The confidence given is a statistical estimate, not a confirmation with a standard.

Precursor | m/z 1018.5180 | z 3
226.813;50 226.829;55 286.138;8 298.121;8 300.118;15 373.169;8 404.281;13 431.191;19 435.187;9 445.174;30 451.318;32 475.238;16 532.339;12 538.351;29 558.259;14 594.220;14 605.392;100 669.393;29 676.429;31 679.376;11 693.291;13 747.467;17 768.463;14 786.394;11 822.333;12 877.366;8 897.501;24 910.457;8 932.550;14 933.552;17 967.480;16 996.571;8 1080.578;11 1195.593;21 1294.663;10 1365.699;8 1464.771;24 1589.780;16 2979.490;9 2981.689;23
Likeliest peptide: [TMTpro]-VQM[Oxidation]GSSGIDVAVPSDYMVEVMSK[TMTpro] - 0.99
Modified residues: a TMTpro tag on the N-terminus, oxidation on M3 and a TMTpro tag on K23
Chemical formula: C119[13C]14H219N27[15N]4O43S3
Calculated monoisotopic mass: 3052.5416 Da
Precursor mass error: -3.1 ppm
Matched intensity: 45%
Cleavages seen: 16 of 22
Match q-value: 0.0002
From protein: PotD protein (potD, Q6MN45)
Position in protein: 67-89
Taxon: Bdellovibrio bacteriovorus
Precursor neutral mass: 3052.532 Da
Interpreted peaks: 451.32 (y1) | 538.35 (y2) | 669.39 (y3) | 768.46 (y4) | 897.50 (y5) | 996.57 (y6) | 1589.78 (y11) | 404.28 (b1) | 532.34 (b2) | 679.38 (b3) | 910.46 (b6) | 967.48 (b7) | 1080.58 (b8) | 1195.59 (b9) | 1294.66 (b10) | 1365.70 (b11) | 1464.77 (b12) | 786.39 (y11-H2O 2+) | 286.14 (internal-GID) | 300.12 (internal-PSD) | 373.17 (internal-SGID) | 594.22 (internal-PSDYM) | 693.29 (internal-PSDYMV)

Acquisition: Sample source (organism): Bdellovibrio bacteriovorus HD100. The peptides come from proteins digested with trypsin. MS used: Orbitrap Fusion Lumos.